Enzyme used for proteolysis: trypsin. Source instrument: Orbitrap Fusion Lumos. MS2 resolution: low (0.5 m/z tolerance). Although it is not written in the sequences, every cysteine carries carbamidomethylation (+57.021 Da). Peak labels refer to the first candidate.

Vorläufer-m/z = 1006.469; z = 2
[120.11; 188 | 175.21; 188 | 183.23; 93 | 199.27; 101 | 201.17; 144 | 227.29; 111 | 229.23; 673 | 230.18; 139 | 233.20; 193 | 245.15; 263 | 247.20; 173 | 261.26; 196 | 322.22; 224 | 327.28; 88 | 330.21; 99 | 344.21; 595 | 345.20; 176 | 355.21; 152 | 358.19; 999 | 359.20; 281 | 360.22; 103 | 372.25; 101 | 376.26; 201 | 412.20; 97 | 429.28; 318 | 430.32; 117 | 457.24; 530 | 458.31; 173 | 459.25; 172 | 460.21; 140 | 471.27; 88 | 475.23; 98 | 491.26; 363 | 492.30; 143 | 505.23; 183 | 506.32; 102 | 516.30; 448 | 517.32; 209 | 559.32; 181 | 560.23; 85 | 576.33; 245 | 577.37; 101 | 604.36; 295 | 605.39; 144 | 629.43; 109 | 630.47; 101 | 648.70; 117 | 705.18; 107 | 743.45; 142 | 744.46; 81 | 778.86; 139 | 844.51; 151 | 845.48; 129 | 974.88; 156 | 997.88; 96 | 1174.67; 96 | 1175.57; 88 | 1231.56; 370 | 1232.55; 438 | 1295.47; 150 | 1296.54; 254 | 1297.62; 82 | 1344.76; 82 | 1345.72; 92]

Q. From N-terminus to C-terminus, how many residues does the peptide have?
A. It has 17 residues.

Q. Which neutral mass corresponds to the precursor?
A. In daltons, 2010.923, from (m/z − 1.00728) × 2.

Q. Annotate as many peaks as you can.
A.
* 175.21 = y1
* 322.22 = y2
* 459.25 = y3
* 516.30 = y4
* 629.43 = y5
* 743.45 = y6
* 844.51 = y7
* 1295.47 = y11
* 229.23 = b2
* 358.19 = b3
* 457.24 = b4
* 604.36 = b5
* 201.17 = a2
* 330.21 = a3
* 429.28 = a4
* 576.33 = a5 or y9++
* 120.11 = F immonium
* 359.20 = b3 13C
* 458.31 = b4 13C
* 517.32 = y4 13C
* 605.39 = b5 13C
* 744.46 = y6 13C

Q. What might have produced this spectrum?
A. IDEVFIGSCM[Oxidation]TNIGHFR (prob. 0.99)

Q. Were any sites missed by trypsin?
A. Missed cleavages: none.

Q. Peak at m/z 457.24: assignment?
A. The signal at m/z 457.24 corresponds to b4, namely the first 4 residues (IDEV), charge 1+.

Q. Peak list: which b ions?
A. b2, b3, b4 and b5.